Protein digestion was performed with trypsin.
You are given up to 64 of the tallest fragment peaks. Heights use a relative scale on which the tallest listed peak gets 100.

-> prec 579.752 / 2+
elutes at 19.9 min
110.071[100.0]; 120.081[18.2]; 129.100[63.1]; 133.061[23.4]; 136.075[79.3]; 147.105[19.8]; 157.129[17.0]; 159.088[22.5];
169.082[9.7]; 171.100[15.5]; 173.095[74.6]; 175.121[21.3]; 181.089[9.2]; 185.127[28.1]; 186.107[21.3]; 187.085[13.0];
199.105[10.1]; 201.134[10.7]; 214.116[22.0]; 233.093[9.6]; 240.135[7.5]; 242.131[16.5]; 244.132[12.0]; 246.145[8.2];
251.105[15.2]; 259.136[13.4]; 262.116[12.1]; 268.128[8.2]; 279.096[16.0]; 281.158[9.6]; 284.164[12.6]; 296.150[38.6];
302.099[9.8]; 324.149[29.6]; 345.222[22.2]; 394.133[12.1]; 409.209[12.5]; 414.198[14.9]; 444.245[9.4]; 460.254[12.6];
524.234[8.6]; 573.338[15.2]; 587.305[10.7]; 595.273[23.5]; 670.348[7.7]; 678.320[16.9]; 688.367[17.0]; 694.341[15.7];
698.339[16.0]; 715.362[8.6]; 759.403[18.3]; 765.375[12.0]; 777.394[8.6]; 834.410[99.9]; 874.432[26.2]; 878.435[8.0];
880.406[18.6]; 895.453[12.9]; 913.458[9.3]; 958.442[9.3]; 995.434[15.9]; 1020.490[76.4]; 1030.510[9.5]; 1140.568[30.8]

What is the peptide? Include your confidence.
{"YDDAVADFDK": "almost certain, 99%"}

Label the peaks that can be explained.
{"120.081": "Imm-F", "136.075": "Imm-Y", "244.132": "y2-18", "251.105": "a2", "279.096": "b2", "409.209": "y3", "524.234": "y4", "595.273": "y5", "694.341": "y6", "765.375": "y7", "880.406": "y8", "995.434": "y9"}